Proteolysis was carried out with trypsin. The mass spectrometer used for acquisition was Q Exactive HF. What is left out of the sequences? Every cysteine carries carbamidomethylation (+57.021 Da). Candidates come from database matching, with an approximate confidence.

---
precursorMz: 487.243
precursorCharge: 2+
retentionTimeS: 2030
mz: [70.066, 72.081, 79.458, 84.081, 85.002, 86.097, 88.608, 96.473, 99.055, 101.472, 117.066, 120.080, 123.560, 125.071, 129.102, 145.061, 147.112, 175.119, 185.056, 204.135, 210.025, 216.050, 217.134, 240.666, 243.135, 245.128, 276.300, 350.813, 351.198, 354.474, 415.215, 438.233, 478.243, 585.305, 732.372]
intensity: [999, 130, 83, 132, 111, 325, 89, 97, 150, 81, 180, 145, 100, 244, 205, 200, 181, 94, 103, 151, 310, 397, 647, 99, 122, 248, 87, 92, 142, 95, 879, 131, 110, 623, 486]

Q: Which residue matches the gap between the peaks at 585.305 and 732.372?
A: Measured gap 147.067 versus residue mass 147.068: a match to phenylalanine (F).

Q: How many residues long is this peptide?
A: Residues: 9.

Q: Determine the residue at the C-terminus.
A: K, that is, lysine.

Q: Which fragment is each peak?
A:
- 70.066: immonium P
- 84.081: immonium K-NH3
- 117.066: a2+
- 120.080: immonium F
- 129.102: y1-H2O+
- 145.061: b2+
- 147.112: y1+
- 204.135: y2+
- 217.134: int PF-CO
- 245.128: int PF
- 351.198: y3+
- 415.215: y7++
- 438.233: y4+
- 478.243: precursor-H2O++
- 585.305: y5+
- 732.372: y6+

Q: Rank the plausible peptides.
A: GSPFFSFGK
Confidence: near certain, 99%
Not ruled out: nothing close

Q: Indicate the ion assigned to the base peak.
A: m/z 70.066 corresponds to immonium P, i.e. the immonium ion of proline.